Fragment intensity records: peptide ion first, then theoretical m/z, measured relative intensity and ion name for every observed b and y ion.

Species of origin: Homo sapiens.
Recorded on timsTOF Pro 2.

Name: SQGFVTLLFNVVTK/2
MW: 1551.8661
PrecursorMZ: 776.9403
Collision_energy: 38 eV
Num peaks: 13
216.0979 93 b2
273.1194 61 b3
347.2289 38 y3
420.1878 97 b4
519.2562 31 b5
560.3402 42 y5
707.4086 69 y6
820.4927 57 y7
933.5768 38 y8
1034.6245 100 y9
1133.6929 30 y10
1280.7612 14 y11
1337.7827 28 y12

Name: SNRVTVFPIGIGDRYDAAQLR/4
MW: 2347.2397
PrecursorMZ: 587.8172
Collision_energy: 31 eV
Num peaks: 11
496.7672 51 y8++
558.2994 48 b5
558.3358 12 y5
639.3335 63 y11++
657.3679 12 b6
667.8442 100 y12++
673.3628 56 y6
724.3862 50 y13++
772.9126 49 y14++
804.4363 52 b7
836.4261 14 y7

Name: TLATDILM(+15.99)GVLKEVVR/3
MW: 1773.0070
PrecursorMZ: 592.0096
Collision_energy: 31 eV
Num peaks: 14
450.2873 40 y8++
502.2984 53 y4
523.8050 79 y9++
580.3470 77 y10++
630.3933 19 y5
694.4025 35 y12++
743.4774 61 y6
744.9263 100 y13++
780.4449 82 y14++
800.4550 35 b15++
842.5458 16 y7
899.5673 79 y8
1046.6027 37 y9
1159.6868 66 y10

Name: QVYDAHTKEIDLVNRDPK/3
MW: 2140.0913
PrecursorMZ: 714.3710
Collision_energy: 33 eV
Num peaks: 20
244.1656 100 y2
359.1925 44 y3
364.7061 49 y6++
506.2245 8 b4
515.2936 21 y4
536.7565 42 b9++
629.3365 9 y5
650.8121 8 b11++
714.3206 37 b6
714.3963 56 y12++
728.4050 19 y6
815.3682 50 b7
818.4443 8 y14++
841.4890 21 y7
875.9578 19 y15++
891.9603 24 b15++
949.4738 44 b16++
956.5160 31 y8
957.4894 45 y16++
1069.6000 8 y9

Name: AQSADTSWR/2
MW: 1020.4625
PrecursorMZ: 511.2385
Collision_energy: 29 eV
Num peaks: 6
361.1983 88 y2
448.2303 85 y3
549.2780 76 y4
664.3049 100 y5
735.3420 53 y6
822.3741 88 y7